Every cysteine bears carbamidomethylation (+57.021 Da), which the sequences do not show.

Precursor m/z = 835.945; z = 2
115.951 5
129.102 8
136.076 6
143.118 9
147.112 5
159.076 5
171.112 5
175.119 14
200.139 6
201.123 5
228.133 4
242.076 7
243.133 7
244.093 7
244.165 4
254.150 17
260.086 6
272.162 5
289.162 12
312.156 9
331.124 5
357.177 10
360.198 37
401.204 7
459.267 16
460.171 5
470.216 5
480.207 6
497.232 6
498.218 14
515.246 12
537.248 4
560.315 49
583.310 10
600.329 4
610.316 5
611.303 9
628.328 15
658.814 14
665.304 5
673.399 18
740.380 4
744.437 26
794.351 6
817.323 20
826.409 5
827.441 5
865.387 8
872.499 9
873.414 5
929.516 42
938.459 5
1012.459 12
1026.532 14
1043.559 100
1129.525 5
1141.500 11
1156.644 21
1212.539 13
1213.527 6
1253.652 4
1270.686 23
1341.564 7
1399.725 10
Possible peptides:
1. ASIENINGQAITVANR 99%
PTMs: none
Molecular formula: C69H119N23O25
Explained intensity: 72%
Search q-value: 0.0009
Observed mass: 1669.875 Da
Cleavage: one end was not made by the enzyme
Order not shown by the fragments: A1-S2
Peak assignments:
115.951 5 ?
129.102 8 ?
136.076 6 ?
143.118 9 internal VA-CO
147.112 5 ?
159.076 5 b2+
171.112 5 internal VA
175.119 14 y1+
200.139 6 internal NI-CO
201.123 5 internal SI
228.133 4 internal NI
242.076 7 ?
243.133 7 internal IE
244.093 7 internal EN
244.165 4 a3+
254.150 17 b3-H2O+
260.086 6 ?
272.162 5 b3+
289.162 12 y2+
312.156 9 ?
331.124 5 ?
357.177 10 internal IEN
360.198 37 y3+
401.204 7 b4+
459.267 16 y4+
460.171 5 ?
470.216 5 ?
480.207 6 ?
497.232 6 b5-H2O+
498.218 14 b5-NH3+
515.246 12 b5+
537.248 4 ?
560.315 49 y5+
583.310 10 ?
600.329 4 ?
610.316 5 b6-H2O+
611.303 9 b6-NH3+
628.328 15 b6+
658.814 14 ?
665.304 5 ?
673.399 18 y6+
740.380 4 ?
744.437 26 y7+
794.351 6 ?
817.323 20 ?
826.409 5 ?
827.441 5 ?
865.387 8 ?
872.499 9 y8+
873.414 5 ?
929.516 42 y9+
938.459 5 ?
1012.459 12 ?
1026.532 14 y10-NH3+
1043.559 100 y10+
1129.525 5 ?
1141.500 11 ?
1156.644 21 y11+
1212.539 13 ?
1213.527 6 ?
1253.652 4 y12-NH3+
1270.686 23 y12+
1341.564 7 ?
1399.725 10 y13+

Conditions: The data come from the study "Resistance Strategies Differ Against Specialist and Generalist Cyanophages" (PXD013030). Sample details: organism: Synechococcus; treatment: cyanophage infection. Proteins were proteolysed with trypsin. The fragmentation method was HCD, and the measurements were made on Q Exactive.